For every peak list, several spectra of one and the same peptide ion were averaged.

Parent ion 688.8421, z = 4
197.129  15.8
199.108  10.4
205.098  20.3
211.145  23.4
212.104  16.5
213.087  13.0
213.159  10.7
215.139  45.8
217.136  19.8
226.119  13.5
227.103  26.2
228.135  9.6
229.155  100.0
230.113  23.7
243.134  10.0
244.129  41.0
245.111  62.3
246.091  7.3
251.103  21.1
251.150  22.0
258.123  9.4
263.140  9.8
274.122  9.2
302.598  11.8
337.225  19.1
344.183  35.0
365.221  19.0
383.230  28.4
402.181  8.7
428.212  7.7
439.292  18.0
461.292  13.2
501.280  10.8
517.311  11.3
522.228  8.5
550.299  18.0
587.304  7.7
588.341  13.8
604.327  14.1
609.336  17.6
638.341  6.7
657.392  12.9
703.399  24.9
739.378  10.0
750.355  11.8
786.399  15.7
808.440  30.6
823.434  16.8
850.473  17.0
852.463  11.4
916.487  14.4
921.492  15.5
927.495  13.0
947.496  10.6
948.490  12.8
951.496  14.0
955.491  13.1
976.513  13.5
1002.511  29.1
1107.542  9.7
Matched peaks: b(2) at 205.098, b(3)-H2O at 258.123, y(5)-NH3 at 587.304, y(5) at 604.327, y(6) at 703.399, y(7) at 850.473, y(8) at 951.496
What it could be:
- GFAWLDTGTHDSLIEASTFVQTVEK, low

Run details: Sample origin: Escherichia coli. Frag. method: HCD.